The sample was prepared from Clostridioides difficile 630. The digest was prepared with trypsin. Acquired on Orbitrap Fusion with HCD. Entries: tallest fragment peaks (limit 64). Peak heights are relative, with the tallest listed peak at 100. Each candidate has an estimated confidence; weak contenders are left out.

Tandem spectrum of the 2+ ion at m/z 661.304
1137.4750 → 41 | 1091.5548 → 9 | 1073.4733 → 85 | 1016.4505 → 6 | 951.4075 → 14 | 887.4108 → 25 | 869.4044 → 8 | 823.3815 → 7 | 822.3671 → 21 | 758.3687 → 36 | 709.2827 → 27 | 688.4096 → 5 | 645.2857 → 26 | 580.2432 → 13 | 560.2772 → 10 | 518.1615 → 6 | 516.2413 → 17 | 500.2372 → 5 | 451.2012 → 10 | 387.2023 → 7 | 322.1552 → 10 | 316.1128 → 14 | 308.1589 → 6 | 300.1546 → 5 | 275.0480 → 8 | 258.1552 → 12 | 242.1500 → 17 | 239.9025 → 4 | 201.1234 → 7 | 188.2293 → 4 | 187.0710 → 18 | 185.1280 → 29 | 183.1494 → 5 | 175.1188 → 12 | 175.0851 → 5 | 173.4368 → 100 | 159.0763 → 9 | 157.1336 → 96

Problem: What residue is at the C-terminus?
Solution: It is arginine (R).

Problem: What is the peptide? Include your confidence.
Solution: AIGEELEEEM[+15.9949]R
Confidence: 0.90

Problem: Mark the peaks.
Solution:
157.13	a2
1073.47	y9-CH4SO
1137.48	y9
758.37	y6-CH4SO
185.13	b2
709.28	y5
645.29	y5-CH4SO
887.41	y7-CH4SO
822.37	y6
242.15	b3
516.24	y4-CH4SO
951.41	y7
316.11	internal-GEE
580.24	y4
175.12	y1
258.16	y2-CH4SO
451.20	y3
322.16	y2
387.20	y3-CH4SO
1016.45	y8-CH4SO
500.24	b5
300.15	internal-IGE

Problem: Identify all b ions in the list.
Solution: b2, b3 and b5.

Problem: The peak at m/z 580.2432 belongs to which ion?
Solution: m/z 580.2432 = y4; the last 4 residues (EEMR), charge 1+.

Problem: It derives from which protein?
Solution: Global transcriptional regulator CodY (codY, Q18BE1), residues 158 to 168.